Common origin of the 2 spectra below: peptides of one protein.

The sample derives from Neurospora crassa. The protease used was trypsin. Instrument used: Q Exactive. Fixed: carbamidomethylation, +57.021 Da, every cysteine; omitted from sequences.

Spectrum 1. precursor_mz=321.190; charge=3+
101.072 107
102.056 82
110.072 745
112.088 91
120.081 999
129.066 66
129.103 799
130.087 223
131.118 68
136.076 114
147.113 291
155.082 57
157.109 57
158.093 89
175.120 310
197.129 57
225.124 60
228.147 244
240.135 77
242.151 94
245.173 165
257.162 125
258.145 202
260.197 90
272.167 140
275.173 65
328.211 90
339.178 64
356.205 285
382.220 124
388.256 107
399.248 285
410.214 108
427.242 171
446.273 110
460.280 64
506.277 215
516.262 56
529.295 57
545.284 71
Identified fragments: 147.113 -> y_1 +K, 275.173 -> y_2 +Q, 388.256 -> y_3 +L, 228.147 -> b_2 +RA, 356.205 -> b_3 +Q, 427.242 -> b_4 +A, 129.103 -> y_1-H2O, 130.087 -> y_1-NH3, 257.162 -> y_2-H2O, 258.145 -> y_2-NH3, 339.178 -> b_3-NH3, 410.214 -> b_4-NH3, 328.211 -> a_3, 399.248 -> a_4, 101.072 -> immonium Q, 112.088 -> immonium R-NH3, 120.081 -> immonium F
Match: RAQAFLQK (very high)

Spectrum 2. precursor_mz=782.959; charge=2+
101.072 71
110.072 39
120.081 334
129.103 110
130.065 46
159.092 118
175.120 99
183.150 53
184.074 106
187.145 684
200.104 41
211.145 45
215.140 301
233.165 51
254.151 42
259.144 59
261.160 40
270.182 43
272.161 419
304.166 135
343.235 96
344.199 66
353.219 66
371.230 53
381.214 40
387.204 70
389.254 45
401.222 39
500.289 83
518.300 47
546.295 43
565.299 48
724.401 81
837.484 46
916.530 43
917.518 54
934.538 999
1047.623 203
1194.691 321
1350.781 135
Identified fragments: 175.120 -> y_1 +R, 389.254 -> y_3 +IT, 724.401 -> y_6 +STF, 837.484 -> y_7 +L, 934.538 -> y_8 +P, 1047.623 -> y_9 +L, 1194.691 -> y_10 +F, 1350.781 -> y_12 +GV, 215.140 -> b_2 +TI, 272.161 -> b_3 +G, 371.230 -> b_4 +V, 518.300 -> b_5 +F, 259.144 -> y_2-NH3, 916.530 -> y_8-H2O, 917.518 -> y_8-NH3, 254.151 -> b_3-H2O, 353.219 -> b_4-H2O, 500.289 -> b_5-H2O, 187.145 -> a_2, 343.235 -> a_4, 183.150 -> int. LP-CO, 211.145 -> int. LP, 233.165 -> int. FL-CO, 261.160 -> int. FL, 270.182 -> int. IGV, 304.166 -> int. GVF, 546.295 -> int. PLSTF, 120.081 -> immonium F
Match: TIGVFLPLSTFITR (very high)

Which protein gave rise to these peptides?
Pyruvate dehydrogenase X component (NCU00050, Q7RWS2).

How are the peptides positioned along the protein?
TIGVFLPLSTFITR (288-301), RAQAFLQK (404-411).

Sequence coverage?
In residues: 22 of 426, or 5%.